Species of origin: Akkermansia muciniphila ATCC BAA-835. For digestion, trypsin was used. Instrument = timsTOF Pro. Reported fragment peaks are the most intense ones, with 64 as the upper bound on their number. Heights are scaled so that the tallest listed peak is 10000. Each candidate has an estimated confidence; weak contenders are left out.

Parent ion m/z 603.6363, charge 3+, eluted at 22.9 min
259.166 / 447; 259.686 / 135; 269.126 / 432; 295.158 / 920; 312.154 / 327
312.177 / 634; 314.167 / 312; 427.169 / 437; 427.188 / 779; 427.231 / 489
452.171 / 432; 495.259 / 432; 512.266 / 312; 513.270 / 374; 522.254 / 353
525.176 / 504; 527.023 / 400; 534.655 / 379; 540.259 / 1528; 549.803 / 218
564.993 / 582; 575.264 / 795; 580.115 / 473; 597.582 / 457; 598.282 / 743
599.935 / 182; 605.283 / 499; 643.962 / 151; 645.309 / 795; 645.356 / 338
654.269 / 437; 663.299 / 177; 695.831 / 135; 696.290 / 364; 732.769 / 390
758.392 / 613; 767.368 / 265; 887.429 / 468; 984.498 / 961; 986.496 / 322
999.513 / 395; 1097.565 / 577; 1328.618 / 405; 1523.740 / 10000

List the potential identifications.
1) WVPVDDLPELAFDHR (high)

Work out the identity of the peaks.
312.15: PVD internal; 312.18: y2; 314.17: ELA internal; 598.28: y10-NH3^2; 645.31: y5; 758.39: y6; 887.43: y7; 1097.57: y9; 1523.74: y13

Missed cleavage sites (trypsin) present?
No, none.

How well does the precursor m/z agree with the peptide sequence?
The theoretical value, m/z 603.6371, yields a relative error of -1.2 ppm.

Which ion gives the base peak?
m/z 1523.740 represents y13, namely the last 13 residues (PVDDLPELAFDHR), charge 1+.